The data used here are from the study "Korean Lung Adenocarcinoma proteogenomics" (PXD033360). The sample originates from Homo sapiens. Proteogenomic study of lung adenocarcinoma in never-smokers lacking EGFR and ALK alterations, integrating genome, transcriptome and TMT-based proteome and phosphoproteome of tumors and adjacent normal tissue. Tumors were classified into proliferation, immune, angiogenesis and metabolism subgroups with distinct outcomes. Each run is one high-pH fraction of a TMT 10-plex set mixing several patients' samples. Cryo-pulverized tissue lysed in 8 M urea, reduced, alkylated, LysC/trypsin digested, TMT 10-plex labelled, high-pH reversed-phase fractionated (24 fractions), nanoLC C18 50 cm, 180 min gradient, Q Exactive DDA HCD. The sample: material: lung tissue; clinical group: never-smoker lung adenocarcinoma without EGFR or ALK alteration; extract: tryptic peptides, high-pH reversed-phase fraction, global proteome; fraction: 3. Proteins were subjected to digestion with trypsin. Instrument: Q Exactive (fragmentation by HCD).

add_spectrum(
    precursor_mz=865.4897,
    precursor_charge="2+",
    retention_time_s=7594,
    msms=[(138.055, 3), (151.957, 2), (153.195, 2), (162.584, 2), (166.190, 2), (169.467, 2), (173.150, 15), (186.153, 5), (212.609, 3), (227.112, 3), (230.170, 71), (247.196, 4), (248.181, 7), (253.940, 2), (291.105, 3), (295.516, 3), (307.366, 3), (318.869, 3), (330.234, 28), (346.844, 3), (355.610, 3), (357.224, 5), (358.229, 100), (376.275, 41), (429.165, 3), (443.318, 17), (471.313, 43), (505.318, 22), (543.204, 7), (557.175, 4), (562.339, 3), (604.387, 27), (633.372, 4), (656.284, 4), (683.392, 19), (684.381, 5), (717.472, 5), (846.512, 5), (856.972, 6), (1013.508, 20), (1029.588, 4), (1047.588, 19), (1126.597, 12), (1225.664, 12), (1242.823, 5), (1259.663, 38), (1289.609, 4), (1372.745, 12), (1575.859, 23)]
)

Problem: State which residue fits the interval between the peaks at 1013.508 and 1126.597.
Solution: The gap equals 113.089 and corresponds to leucine or isoleucine (L/I), which has a residue mass of 113.084.

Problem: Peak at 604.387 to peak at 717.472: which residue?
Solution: The observed gap, 113.085, agrees with the residue mass of leucine or isoleucine (L/I), 113.084.

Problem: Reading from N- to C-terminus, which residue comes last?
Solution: That is lysine (K).

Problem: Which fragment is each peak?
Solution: 376.28 y1 +K(tmt) | 505.32 y2 +E | 604.39 y3 +V | 717.47 y4 +I | 846.51 y5 +E | 1047.59 y7 +SN | 1259.66 y9 +PD | 1372.75 y10 +L | 358.23 b1 +(tmt)-Q | 471.31 b2 +L | 683.39 b4 +PD | 1013.51 b7 +SNE | 1126.60 b8 +I | 1225.66 b9 +V | 330.23 a1 | 443.32 a2 | 856.97 p-NH3(2+) | 543.20 internal PDSNE | 656.28 internal PDSNEI | 230.17 cleaved tag

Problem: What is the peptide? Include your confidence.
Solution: (tmt)-QLPDSNEIVEK(tmt)
Estimated confidence: almost certain

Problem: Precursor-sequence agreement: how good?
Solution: Theoretical m/z = 865.4905, thus error = -0.9 ppm.

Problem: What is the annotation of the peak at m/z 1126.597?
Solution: The annotation at m/z 1126.597 is b8, which stands for the first 8 residues (QLPDSNEI), charge 1+.

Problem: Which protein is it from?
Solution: Prostaglandin G/H synthase 2 (PTGS2, P35354), residues 156 to 166.

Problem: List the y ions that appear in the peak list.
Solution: y1, y2, y3, y4, y5, y7, y9 and y10.